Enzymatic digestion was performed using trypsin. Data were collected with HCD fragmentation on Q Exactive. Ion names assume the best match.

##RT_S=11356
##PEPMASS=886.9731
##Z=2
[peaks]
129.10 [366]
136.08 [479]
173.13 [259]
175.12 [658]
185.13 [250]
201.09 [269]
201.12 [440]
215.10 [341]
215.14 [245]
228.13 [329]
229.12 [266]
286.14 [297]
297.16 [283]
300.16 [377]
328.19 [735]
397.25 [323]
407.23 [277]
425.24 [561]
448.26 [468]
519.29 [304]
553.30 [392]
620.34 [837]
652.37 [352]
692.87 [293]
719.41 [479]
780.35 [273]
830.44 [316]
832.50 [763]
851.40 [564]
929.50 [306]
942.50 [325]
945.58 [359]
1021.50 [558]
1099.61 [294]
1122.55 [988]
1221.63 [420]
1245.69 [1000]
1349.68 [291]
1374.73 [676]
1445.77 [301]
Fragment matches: y_1-H2O (129.10) | b_2 (215.10) | int. DLA (300.16) | b_3 (328.19) | y_4 (448.26) | y_5 (519.29) | y_6 (620.34) | y_7 (719.41) | y_8 (832.50) | y_9 (945.58) | y_12 (1245.69) | y_13 (1374.73) | y_14 (1445.77)
Peptide call: VDLAEGDQILVTAGPFK
Confidence: 0.99
Runners-up: none
Monoisotopic mass: 1771.9356 Da
Precursor mass error: -2.2 ppm
Share of listed intensity explained: 40%
Bonds covered: 10 of 16
Measured neutral mass: 1771.932 Da